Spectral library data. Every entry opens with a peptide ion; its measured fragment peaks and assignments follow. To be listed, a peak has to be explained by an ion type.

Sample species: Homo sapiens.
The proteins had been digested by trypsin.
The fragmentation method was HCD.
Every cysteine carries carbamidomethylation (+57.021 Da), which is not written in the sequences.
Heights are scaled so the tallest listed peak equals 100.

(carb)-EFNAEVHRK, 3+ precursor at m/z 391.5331
[102.055] 88 "imm. E"
[110.072] 17 "imm. H"
[120.081] 100 "imm. F"
[129.102] 19 "y1-H2O"
[130.086] 9 "y1-NH3"
[145.061] 42 "a1"
[147.113] 15 "y1"
[158.092] 11 "internal NA-CO"
[173.056] 36 "b1"
[186.088] 12 "internal NA"
[201.087] 6 "internal AE"
[220.640] 6 "y3 2+"
[262.118] 20 "internal FN"
[270.174] 7 "y4 2+"
[303.214] 10 "y2"
[315.128] 6 "internal NAE"
[320.124] 8 "b2"
[325.690] 9 "y5-H2O 2+"
[333.155] 6 "internal FNA"
[334.695] 7 "y5 2+"
[370.214] 24 "y6 2+"
[418.722] 23 "y7-NH3 2+"
[427.235] 29 "y7 2+"
[440.272] 31 "y3"
[492.258] 8 "y8-NH3 2+"
[500.770] 24 "y8 2+"
[539.341] 30 "y4"
[650.374] 4 "y5-H2O"
[668.384] 26 "y5"
[739.420] 25 "y6"
[853.461] 6 "y7"
P(correct): 0.99

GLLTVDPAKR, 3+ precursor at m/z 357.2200
[143.119] 97 "a2"
[169.098] 1 "internal PA"
[171.115] 18 "b2"
[173.130] 42 "internal TV-CO"
[175.121] 14 "y1"
[183.114] 4 "internal TV-H2O"
[187.110] 3 "internal VD-CO"
[187.146] 17 "internal LT-CO"
[197.130] 7 "internal LT-H2O"
[201.125] 12 "internal TV"
[215.105] 4 "internal VD"
[215.141] 16 "internal LT"
[236.158] 26 "y4 2+"
[293.671] 8 "y5 2+"
[297.196] 1 "internal PAK"
[316.153] 7 "internal TVD"
[343.207] 7 "y6 2+"
[374.255] 7 "y3"
[393.731] 23 "y7 2+"
[441.267] 3 "y8-H2O 2+"
[450.273] 14 "y8 2+"
[454.281] 4 "y4-NH3"
[471.308] 100 "y4"
[569.315] 1 "y5-NH3"
[586.336] 36 "y5"
[685.404] 24 "y6"
[786.453] 13 "y7"
P(correct): 0.99

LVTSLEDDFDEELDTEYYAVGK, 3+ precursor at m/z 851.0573
[120.081] 5 "imm. F"
[129.102] 33 "y1-H2O"
[130.086] 12 "y1-NH3"
[136.075] 16 "imm. Y"
[147.112] 14 "y1"
[173.128] 3 "internal VT-CO"
[185.165] 28 "a2"
[186.124] 17 "y2-H2O"
[187.107] 9 "y2-NH3"
[201.123] 4 "internal VT"
[204.134] 100 "y2"
[213.086] 4 "internal TE-H2O"
[213.160] 22 "b2"
[217.081] 5 "internal DT"
[229.118] 6 "internal LD"
[231.097] 4 "internal TE"
[241.080] 3 "internal EE-H2O"
[245.076] 10 "internal ED"
[259.093] 11 "internal EE"
[296.197] 4 "b3-H2O"
[303.202] 47 "y3"
[314.207] 11 "b3"
[327.133] 4 "internal YY"
[340.151] 3 "internal LED-H2O"
[358.160] 3 "internal LED"
[374.119] 9 "internal DEE"
[374.240] 31 "y4"
[383.229] 4 "b4-H2O"
[398.171] 9 "internal YYA"
[496.314] 10 "b5-H2O"
[509.191] 3 "internal DTEY"
[514.323] 10 "b5"
[537.305] 29 "y5"
[643.365] 13 "b6"
[700.365] 51 "y6"
[758.387] 4 "b7"
[829.408] 21 "y7"
[873.424] 10 "b8"
[930.456] 33 "y8"
[1027.465] 18 "y9-H2O"
[1045.486] 42 "y9"
[1158.564] 11 "y10"
[1159.575] 11 "y10 M+1"
[1264.546] 4 "b11"
[1393.603] 5 "b12"
P(correct): 0.99

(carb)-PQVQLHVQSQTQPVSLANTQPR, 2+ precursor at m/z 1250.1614
[110.072] 9 "imm. H"
[175.120] 16 "y1"
[226.120] 20 "internal QP"
[269.124] 55 "b2"
[272.171] 49 "y2"
[340.198] 7 "a3"
[368.193] 52 "b3"
[400.232] 9 "y3"
[478.275] 8 "internal VQLH"
[496.252] 21 "b4"
[501.279] 7 "y4"
[609.337] 23 "b5"
[615.323] 23 "y5"
[686.356] 37 "y6"
[746.393] 45 "b6"
[799.450] 19 "y7"
[845.458] 39 "b7"
[886.470] 48 "y8"
[945.993] 28 "y17 2+"
[1066.572] 9 "y19 2+"
[1082.597] 100 "y10"
[1210.657] 21 "y11"
[1241.648] 26 "precursor-NH3 2+"
[1311.695] 19 "y12"
[1417.730] 23 "b12"
[1439.758] 9 "y13"
[1526.782] 34 "y14"
[1637.814] 8 "y15-NH3"
[1654.860] 68 "y15"
[1753.912] 20 "y16"
[1890.985] 24 "y17"
P(correct): 0.99